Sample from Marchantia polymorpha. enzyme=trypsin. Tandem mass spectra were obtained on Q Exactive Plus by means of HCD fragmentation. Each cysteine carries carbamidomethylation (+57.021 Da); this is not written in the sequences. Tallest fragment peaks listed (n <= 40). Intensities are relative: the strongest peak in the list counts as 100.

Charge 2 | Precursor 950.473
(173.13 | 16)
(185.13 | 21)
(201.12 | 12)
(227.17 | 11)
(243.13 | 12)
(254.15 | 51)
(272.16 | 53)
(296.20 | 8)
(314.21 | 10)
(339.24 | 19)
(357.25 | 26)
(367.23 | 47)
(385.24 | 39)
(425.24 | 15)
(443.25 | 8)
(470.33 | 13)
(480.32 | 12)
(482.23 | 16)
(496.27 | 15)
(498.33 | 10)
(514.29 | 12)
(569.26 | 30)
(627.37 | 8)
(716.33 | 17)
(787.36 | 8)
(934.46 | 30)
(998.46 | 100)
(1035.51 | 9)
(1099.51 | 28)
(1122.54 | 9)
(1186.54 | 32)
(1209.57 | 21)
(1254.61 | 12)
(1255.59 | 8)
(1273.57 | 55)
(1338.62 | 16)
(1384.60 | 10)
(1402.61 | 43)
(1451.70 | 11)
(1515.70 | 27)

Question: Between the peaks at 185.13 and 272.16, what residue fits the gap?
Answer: They sit 87.03 apart, and that matches serine (S) (residue mass 87.03).

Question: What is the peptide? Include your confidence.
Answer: LASILESSTPNAFSSM(ox)TK (almost certain, 99%)

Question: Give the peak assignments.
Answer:
173.13 int SI-CO
185.13 b2
201.12 int SI
227.17 int IL
243.13 int LE
254.15 b3-H2O
272.16 b3
296.20 int SIL-H2O
314.21 int SIL
357.25 a4
367.23 b4-H2O
385.24 b4
443.25 int SILE
470.33 a5
480.32 b5-H2O
482.23 y4
498.33 b5
569.26 y5
627.37 b6
716.33 y6
787.36 y7
934.46 y9-CH4SO
998.46 y9
1035.51 y10-CH4SO
1099.51 y10
1122.54 y11-CH4SO
1186.54 y11
1209.57 y12-CH4SO
1273.57 y12
1338.62 y13-CH4SO
1384.60 y13-H2O
1402.61 y13
1451.70 y14-CH4SO
1515.70 y14

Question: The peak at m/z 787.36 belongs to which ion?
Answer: What appears at m/z 787.36 is y7, namely the last 7 residues (AFSSMTK), charge 1+.

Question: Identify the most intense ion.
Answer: m/z 998.46: y9, the last 9 residues (PNAFSSMTK), charge 1+.